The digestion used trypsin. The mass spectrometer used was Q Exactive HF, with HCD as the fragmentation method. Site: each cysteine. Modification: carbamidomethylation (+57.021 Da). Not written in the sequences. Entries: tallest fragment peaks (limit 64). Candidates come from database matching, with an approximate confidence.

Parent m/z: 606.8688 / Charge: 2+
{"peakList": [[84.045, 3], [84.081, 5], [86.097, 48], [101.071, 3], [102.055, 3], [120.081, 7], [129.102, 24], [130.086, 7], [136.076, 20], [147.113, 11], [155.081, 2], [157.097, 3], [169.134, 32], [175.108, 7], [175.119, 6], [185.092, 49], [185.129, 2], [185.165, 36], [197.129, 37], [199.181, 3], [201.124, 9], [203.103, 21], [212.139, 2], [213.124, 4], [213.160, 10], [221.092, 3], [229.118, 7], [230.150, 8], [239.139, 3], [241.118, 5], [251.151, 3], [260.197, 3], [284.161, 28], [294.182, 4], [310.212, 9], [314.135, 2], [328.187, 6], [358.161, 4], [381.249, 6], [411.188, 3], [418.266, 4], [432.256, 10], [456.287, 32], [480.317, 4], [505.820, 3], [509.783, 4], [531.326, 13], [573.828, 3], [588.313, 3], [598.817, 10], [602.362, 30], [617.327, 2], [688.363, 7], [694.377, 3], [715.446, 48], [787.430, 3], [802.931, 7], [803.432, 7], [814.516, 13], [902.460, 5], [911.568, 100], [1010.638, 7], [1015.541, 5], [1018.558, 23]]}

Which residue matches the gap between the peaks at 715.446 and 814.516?
Observed 99.070, residue mass 99.068, matched to valine (V).

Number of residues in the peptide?
12 residues in total.

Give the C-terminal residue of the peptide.
The residue is arginine (R).

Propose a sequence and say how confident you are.
TTVPVIAVSAVR
Estimated confidence: firm, 99%
Also possible: n/a

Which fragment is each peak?
911.568 y9; 185.092 b2-H2O; 86.097 L/I immonium; 715.446 y7; 197.129 int. VP; 169.134 int. VP-CO; 456.287 y9^2+; 602.362 y6; 284.161 b3-H2O; 203.103 b2; 814.516 y8; 531.326 y5; 432.256 y4; 201.124 int. TV; 310.212 int. PVI; 175.108 a2; 1010.638 y10; 175.119 y1; 381.249 int. PVIA; 480.317 int. PVIAV; 505.820 y10^2+; 185.129 int. IA
Likely co-fragmented peptide: LVDLETKPQVFETGIK [z=3] - 147.113 y1; 213.160 b2; 260.197 y2; 328.187 b3; 418.266 y4; 694.377 y6; 1018.558 y9